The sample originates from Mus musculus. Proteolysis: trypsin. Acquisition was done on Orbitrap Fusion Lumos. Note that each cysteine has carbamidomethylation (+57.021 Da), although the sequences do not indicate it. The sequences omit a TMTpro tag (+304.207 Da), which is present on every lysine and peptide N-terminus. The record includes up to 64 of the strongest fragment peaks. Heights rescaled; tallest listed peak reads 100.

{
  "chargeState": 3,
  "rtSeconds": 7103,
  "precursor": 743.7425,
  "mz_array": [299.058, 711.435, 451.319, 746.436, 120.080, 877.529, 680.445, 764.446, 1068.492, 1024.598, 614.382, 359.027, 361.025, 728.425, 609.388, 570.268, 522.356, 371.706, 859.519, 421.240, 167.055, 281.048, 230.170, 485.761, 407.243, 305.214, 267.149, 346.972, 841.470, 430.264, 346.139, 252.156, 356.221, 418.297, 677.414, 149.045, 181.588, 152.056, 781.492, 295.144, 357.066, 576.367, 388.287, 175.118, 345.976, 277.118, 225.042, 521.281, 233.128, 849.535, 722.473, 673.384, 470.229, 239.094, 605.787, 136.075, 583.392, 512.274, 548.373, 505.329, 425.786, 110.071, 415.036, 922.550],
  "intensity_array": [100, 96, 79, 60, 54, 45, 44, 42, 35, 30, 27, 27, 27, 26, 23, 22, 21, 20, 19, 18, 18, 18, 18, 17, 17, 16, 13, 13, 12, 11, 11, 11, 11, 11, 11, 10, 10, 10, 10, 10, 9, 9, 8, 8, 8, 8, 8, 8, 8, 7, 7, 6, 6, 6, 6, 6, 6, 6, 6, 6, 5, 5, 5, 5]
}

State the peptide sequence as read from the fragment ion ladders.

The neutral mass calculated from the precursor m/z 743.7425 and charge 3+ is 2228.206 Da.

y series | from C-terminus | start H2O + H+ (19.018):
y1 451.319: +432.301 = K(+304.21)
y2 614.382: +163.063 = Y
y3 711.435: +97.053 = P
MH+ minus the last y ion: 1517.78 = a stretch of undetermined residues

b ladder, starting at 1.007 for a proton, read from the N-terminus:
b1 418.297: +417.290 = L/I with the terminal +304.21
b2 505.329: +87.032 = S
b3 576.367: +71.038 = A
b4 677.414: +101.047 = T
b5 764.446: +87.032 = S
b6 877.529: +113.083 = L/I
b7 1024.598: +147.069 = F

Between the cleavages of b 1024.598 and y 711.435, by the precursor mass: 494.19 = a stretch of undetermined residues

Combined: LSATSLF{494.19}PYK. These steps give only the mass of each gap. L is written for L/I.

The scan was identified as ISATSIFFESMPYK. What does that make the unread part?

The gap of 494.19 is FESM, calculated 494.184.
Calculated mass 2228.205 Da; observed 2228.206 Da.

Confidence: confident, 99%
Annotated peaks:
| m/z | ion |
|---|---|
| 451.319 | y1 |
| 614.382 | y2 |
| 711.435 | y3 |
| 356.221 | y3²⁺ |
| 418.297 | b1 |
| 505.329 | b2 |
| 576.367 | b3 |
| 677.414 | b4 |
| 764.446 | b5 |
| 877.529 | b6 |
| 1024.598 | b7 |
| 746.436 | b5-H2O |
| 859.519 | b6-H2O |
| 548.373 | a3 |
| 849.535 | a6 |
| 267.149 | int FF-CO |
| 277.118 | int FE |
| 295.144 | int FF |
| 120.080 | imm. F |
| 136.075 | imm. Y |
| 305.214 | whole tag |